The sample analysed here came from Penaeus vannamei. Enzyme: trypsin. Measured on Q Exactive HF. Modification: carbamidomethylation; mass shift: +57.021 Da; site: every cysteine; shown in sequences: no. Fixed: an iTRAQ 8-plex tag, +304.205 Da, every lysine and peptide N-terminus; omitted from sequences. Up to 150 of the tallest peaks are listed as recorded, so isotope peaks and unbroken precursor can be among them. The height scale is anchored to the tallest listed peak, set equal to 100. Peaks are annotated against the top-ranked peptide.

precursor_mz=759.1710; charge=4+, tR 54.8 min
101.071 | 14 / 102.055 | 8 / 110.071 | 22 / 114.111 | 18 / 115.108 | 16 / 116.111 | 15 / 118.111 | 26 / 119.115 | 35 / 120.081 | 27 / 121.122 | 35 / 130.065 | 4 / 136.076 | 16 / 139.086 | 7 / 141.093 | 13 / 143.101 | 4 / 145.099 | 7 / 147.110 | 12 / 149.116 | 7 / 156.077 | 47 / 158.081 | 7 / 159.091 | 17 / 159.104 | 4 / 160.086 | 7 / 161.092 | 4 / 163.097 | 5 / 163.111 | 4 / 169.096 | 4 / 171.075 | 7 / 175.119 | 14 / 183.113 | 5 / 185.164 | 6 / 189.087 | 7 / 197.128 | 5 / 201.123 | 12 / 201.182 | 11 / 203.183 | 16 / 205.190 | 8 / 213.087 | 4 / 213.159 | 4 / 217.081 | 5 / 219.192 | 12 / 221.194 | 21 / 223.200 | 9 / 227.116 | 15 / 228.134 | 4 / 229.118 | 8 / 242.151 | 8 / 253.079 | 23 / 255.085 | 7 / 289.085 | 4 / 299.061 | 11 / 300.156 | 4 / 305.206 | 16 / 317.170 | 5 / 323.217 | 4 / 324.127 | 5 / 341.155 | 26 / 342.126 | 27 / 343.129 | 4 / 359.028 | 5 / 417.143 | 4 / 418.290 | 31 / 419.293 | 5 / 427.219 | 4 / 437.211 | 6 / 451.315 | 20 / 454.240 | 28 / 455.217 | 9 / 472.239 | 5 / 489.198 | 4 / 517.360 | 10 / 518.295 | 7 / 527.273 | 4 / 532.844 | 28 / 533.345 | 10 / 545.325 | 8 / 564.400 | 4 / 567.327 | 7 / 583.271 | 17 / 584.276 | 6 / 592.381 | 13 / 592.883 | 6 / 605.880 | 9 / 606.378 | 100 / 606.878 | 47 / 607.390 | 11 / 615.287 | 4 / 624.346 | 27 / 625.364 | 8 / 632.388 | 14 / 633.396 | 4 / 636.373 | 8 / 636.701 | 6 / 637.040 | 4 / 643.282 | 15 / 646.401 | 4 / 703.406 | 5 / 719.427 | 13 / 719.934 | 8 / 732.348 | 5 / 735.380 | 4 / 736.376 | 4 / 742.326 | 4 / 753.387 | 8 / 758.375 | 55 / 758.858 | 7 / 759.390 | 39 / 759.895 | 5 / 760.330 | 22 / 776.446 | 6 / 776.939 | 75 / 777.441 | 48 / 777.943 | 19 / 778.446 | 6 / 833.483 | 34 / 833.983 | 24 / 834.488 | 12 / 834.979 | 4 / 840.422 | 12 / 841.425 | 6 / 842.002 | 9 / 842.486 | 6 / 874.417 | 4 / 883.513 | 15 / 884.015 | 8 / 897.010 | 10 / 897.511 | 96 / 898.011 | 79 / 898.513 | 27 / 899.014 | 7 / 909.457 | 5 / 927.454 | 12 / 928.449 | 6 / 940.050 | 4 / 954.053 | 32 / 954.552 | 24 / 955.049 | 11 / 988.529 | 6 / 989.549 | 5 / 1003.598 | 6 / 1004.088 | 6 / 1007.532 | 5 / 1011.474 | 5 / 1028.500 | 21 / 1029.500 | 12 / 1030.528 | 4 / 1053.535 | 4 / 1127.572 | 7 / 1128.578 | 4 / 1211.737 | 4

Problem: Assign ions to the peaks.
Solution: imm. Q at 101.071, imm. E at 102.055, imm. H at 110.071, tag reporter at 114.111, tag reporter at 115.108, tag reporter at 116.111, tag reporter at 118.111, tag reporter at 119.115, tag reporter at 121.122, y1+ at 156.077, TS-CO internal at 161.092, TS-H2O internal at 171.075, VT-H2O internal at 183.113, LV-CO internal at 185.164, TS internal at 189.087, VT internal at 201.123, LV internal at 213.159, SE internal at 217.081, y2+ at 227.116, LN internal at 228.134, DL internal at 229.118, LQ internal at 242.151, EGI internal at 300.156, y3-NH3+ at 324.127, y3+ at 341.155, PED internal at 342.126, PED internal isotope at 343.129, b1+ at 418.290, b1+ isotope at 419.293, y4-NH3+ at 437.211, y4+ at 454.240, y9-H2O++ at 455.217, FPED internal at 489.198, b2+ at 517.360, b4++ at 532.844, b4++ isotope at 533.345, y5+ at 567.327, PEDLQ internal at 583.271, PEDLQ internal isotope at 584.276, b5++ at 606.378, b5++ isotope at 606.878, y6+ at 624.346, b3+ at 632.388, b3+ isotope at 633.396, b6-NH3++ at 646.401, b7++ at 719.427, b7++ isotope at 719.934, y7-H2O+ at 735.380, y7+ at 753.387, b8++ at 776.939, b8++ isotope at 777.441, b8++ 2nd isotope at 777.943, b8++ 3rd isotope at 778.446, b9++ at 833.483, b9++ isotope at 833.983, b9++ 2nd isotope at 834.488, y8+ at 840.422, y8+ isotope at 841.425, b10++ at 897.511, b10++ isotope at 898.011, b10++ 2nd isotope at 898.513, b10++ 3rd isotope at 899.014, y9-H2O+ at 909.457, y9+ at 927.454, y9+ isotope at 928.449, b11++ at 954.053, b11++ isotope at 954.552, b11++ 2nd isotope at 955.049, b12++ at 1003.598, y10-NH3+ at 1011.474, y10+ at 1028.500, y10+ isotope at 1029.500, y11+ at 1127.572, y11+ isotope at 1128.578, b5+ at 1211.737

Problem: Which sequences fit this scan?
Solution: LVDKFPEDLQLVTSSEGILNAH
How sure: 0.99

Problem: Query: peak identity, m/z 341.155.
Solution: The signal at m/z 341.155 is annotated y3+: the last 3 residues (NAH), charge 1+.

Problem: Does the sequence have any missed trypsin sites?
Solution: 1 altogether: after K4.

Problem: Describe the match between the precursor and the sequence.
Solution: Referenced to the computed m/z of 759.1734, the error is -3.1 ppm.

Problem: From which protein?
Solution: Dipeptidase (C7M84_020850, A0A3R7P503), residues 153 to 174.